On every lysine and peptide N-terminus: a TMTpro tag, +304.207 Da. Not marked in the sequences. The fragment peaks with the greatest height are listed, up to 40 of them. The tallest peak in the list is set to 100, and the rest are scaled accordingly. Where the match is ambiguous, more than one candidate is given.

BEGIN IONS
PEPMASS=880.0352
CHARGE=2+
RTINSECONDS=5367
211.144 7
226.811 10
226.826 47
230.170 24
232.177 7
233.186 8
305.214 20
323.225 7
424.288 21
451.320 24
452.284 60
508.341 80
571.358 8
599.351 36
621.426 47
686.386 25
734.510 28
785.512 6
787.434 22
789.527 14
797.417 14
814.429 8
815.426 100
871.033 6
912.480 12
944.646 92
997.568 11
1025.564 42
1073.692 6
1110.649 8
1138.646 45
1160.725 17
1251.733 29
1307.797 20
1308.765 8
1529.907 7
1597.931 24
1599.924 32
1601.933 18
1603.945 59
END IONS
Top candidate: FFSQ(+0.98)PLLLGK (99%)
Mods: deamidation on Q4 | Chemical formula: C73[13C]14H137N13[15N]4O20 | Calculated monoisotopic mass: 1758.0577 Da | Precursor mass error: -1.0 ppm | Bonds covered: 9 of 9 | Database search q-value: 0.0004 | Neutral mass: 1758.056 Da
Ions assigned: y1 = 451.32; y2 = 508.34; y3 = 621.43; y4 = 734.51; y6 = 944.65; y7 = 1073.69; y8 = 1160.73; y9 = 1307.80; b1 = 452.28; b2 = 599.35; b3 = 686.39; b4 = 815.43; b5 = 912.48; b6 = 1025.56; b7 = 1138.65; b8 = 1251.73; b9 = 1308.77; b4-H2O = 797.42; a1 = 424.29; a2 = 571.36; a4 = 787.43; a6 = 997.57; a7 = 1110.65; p-H2O 2+ = 871.03; internal-PL = 211.14; whole tag = 305.21

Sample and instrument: Protein digestion was performed with trypsin. Instrument of acquisition: Orbitrap Fusion Lumos.